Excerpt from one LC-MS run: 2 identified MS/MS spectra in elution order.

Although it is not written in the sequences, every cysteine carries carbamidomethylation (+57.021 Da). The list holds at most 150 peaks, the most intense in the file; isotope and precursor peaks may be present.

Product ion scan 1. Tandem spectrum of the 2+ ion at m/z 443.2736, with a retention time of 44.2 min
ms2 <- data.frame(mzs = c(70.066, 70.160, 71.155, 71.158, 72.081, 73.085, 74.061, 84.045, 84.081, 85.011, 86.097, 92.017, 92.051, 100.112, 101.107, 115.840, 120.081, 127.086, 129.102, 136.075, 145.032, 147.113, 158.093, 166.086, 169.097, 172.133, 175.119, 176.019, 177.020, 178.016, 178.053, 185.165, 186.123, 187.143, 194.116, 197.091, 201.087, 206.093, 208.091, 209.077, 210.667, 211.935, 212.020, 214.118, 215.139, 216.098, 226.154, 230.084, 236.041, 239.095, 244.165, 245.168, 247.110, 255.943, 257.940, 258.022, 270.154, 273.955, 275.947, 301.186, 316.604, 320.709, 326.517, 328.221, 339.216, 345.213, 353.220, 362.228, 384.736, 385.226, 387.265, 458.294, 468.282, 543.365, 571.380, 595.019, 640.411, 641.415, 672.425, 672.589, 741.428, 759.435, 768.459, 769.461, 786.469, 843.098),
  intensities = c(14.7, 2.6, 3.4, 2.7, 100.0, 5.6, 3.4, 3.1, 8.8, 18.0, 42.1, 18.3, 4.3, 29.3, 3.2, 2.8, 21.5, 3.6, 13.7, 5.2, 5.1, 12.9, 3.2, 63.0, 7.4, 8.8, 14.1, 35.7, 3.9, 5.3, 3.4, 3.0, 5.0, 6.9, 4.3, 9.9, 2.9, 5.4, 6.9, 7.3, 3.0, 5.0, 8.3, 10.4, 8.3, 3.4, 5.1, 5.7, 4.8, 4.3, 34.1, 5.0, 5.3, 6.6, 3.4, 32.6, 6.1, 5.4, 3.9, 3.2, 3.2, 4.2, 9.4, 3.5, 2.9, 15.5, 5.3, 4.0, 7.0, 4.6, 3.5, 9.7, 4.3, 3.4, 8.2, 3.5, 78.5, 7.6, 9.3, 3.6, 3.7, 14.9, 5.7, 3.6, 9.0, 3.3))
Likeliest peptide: VNTLITPK
Posterior probability: 98%
Not ruled out: none
Peaks accounted for: 70.066 immonium P, 72.081 immonium V, 73.085 immonium V iso1, 74.061 immonium T, 84.081 immonium K-NH3, 86.097 immonium L/I, 101.107 immonium K, 129.102 y1-H2O, 147.113 y1, 186.123 a2, 197.091 b2-NH3, 214.118 b2, 226.154 y2-H2O, 244.165 y2, 245.168 y2 iso1, 328.221 internal-TLI, 345.213 y3, 384.736 y7-H2O++, 385.226 y7-NH3++, 458.294 y4, 571.380 y5, 672.425 y6, 768.459 y7-H2O, 769.461 y7-H2O iso1, 786.469 y7

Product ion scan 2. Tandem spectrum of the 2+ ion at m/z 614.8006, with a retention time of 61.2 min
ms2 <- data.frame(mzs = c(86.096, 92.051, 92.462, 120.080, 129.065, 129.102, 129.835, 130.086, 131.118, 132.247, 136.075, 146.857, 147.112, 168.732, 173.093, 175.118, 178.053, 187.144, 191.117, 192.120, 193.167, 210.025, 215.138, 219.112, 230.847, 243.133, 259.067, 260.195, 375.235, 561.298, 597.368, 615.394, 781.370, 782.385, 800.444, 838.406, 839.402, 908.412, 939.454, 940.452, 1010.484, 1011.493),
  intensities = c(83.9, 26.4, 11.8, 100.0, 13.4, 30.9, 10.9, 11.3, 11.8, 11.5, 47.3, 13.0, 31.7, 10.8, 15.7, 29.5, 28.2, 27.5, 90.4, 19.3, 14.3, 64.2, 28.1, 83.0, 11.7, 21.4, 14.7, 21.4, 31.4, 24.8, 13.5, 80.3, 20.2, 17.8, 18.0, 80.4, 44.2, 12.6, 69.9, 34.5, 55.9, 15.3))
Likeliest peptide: AFATGGYADISR
Posterior probability: 98%
Not ruled out: none
Peaks accounted for: 86.096 immonium L/I, 120.080 immonium F, 136.075 immonium Y, 173.093 internal-AT, 175.118 y1, 191.117 a2, 192.120 a2 iso1, 219.112 b2, 375.235 y3, 561.298 y5, 781.370 y7, 838.406 y8, 939.454 y9, 940.452 y9 iso1, 1010.484 y10, 1011.493 y10 iso1

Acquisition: Metaproteomics of free-living bacterioplankton (0.2–3 µm) during a North Sea spring phytoplankton bloom, sampled at 7 am and 9 pm on three consecutive days to resolve semi-diurnal changes, plus single morning samples six days before and four days after to capture longer-term changes. Each filter was analysed in replicate by gel fractionation LC-MS/MS. Conditions of this sample: organism: bacterioplankton community (unclassified bacteria); material: seawater, 0.2-3 µm filter fraction (free-living bacteria); setting: coastal North Sea, 1 m depth, spring phytoplankton bloom; time: sampling day 7; time of day: 9 pm (late); fraction: gel slice 20. Peptides were produced with trypsin as the protease. The instrument in this experiment was Q Exactive; ions were fragmented by HCD.